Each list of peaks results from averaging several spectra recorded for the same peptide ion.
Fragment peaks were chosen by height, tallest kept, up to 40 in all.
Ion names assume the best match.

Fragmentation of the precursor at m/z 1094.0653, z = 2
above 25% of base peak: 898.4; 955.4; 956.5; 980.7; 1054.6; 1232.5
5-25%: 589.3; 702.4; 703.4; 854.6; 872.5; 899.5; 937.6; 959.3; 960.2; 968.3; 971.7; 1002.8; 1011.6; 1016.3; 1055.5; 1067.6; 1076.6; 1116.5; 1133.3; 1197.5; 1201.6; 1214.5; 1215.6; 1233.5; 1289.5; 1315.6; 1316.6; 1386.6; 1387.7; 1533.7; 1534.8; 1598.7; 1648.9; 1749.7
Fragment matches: y5 = 589.3, y6 +I = 702.4, y8 +PV = 898.4, y9 +G = 955.4, y10 +V = 1054.6, y11 +F = 1201.6, y12 +N = 1315.6, y14 +FA = 1533.7, y15 +D = 1648.9, y16 +T = 1749.7, y18(2+) +PL = 980.7, b9 = 872.5, b11 +NF = 1133.3, b12 +V = 1232.5, b13 +G = 1289.5, b16 +PVI = 1598.7, b20(2+) = 1011.6, y9-H2O = 937.6, b11-NH3 = 1116.5, b12-H2O = 1214.5, b12-NH3 = 1215.6, y13 or b14 = 1386.6, y8 isotope = 899.5, y9 isotope = 956.5, y10 isotope = 1055.5, b12 isotope = 1233.5, y12 isotope = 1316.6, y14 isotope = 1534.8
Shortlist: {"VGAPLTDFANFVGPVIHQASF": 0.99}
Formula: C103H151N25O28; Monoisotopic mass: 2186.1160 Da; Share of listed intensity explained: 81%; Residues whose order the peaks leave open: V1-A3, P4-L5, F8-A9, P14-V15, H17-S20

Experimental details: Organism(s): Schizosaccharomyces pombe. Fragmentation = CID. Fragment m/z values are accurate only to about 0.5.